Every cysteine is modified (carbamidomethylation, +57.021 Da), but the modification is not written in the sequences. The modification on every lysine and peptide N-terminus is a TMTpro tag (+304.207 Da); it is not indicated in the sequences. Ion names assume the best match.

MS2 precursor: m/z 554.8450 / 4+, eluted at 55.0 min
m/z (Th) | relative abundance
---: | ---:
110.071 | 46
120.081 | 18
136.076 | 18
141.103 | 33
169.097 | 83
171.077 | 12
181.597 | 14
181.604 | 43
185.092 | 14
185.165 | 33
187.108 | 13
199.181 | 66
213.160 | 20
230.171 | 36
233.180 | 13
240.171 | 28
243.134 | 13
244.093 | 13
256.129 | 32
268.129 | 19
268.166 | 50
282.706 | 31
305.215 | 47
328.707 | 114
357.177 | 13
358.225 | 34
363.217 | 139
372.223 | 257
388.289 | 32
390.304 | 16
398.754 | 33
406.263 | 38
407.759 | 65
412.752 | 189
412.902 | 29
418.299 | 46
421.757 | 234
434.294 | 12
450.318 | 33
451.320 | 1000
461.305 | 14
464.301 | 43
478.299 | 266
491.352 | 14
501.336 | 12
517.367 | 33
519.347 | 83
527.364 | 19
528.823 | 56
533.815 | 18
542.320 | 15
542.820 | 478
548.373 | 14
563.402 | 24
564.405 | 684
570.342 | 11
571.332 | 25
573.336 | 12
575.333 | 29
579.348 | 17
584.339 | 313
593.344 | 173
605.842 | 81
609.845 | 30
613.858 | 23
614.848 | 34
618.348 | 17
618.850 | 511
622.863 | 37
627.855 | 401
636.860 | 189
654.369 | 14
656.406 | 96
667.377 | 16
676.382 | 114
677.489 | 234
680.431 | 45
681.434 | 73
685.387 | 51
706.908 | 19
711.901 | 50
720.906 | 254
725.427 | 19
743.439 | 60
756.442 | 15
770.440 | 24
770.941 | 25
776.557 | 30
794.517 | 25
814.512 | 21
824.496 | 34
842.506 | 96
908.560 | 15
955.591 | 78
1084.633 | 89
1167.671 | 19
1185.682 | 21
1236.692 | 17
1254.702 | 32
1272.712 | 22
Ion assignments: y1 451.320; y2 564.405; y2^2 282.706; y3 677.489; y4 776.557; b1 406.263; b2 519.347; b3 656.406; b3^2 328.707; b4 743.439; b4^2 372.223; b5 842.506; b5^2 421.757; b6 955.591; b6^2 478.299; b7 1084.633; b7^2 542.820; b8 1185.682; b8^2 593.344; b9 1272.712; b9^2 636.860; b10^2 685.387; b11^2 720.906; b12^2 770.440; y1-NH3 434.294; b2-H2O 501.336; b4-H2O 725.427; b4-H2O^2 363.217; b5-H2O 824.496; b5-H2O^2 412.752; b7-H2O^2 533.815; b8-H2O 1167.671; b8-H2O^2 584.339; b9-H2O 1254.702; b9-H2O^2 627.855; b10-H2O^2 676.382; b11-H2O^2 711.901; a2 491.352; a5 814.512; PA-CO internal 141.103; PA internal 169.097; SP internal 185.092; VL-CO internal 185.165; SV internal 187.108; VL internal 213.160; LE internal 243.134; SPA internal 256.129; PAV internal 268.166; TSPA internal 357.177; Imm-H 110.071; intact tag 305.215; b12^2+i 770.941
Proposed peptides:
#1 TIHSVLETSPAVLLK: confident, 99%
Modified residues: only the fixed ones
Calculated mass: 2215.3437 Da
Intensity explained: 78%
Backbone bonds with an ion: 14 of 14
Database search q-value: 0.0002
Source protein: Polypeptide N-acetylgalactosaminyltransferase 4 (Galnt4, O08832)
Protein positions: 154-168
Species: Mus musculus
Measured neutral mass: 2215.351 Da

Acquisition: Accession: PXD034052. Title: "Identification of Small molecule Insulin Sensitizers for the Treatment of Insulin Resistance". Source species: Mus musculus. The sample: multiplex: pooled TMTpro-16plex channels of mixed experimental conditions. The enzyme used for digestion was trypsin. Setup: Orbitrap Eclipse, HCD.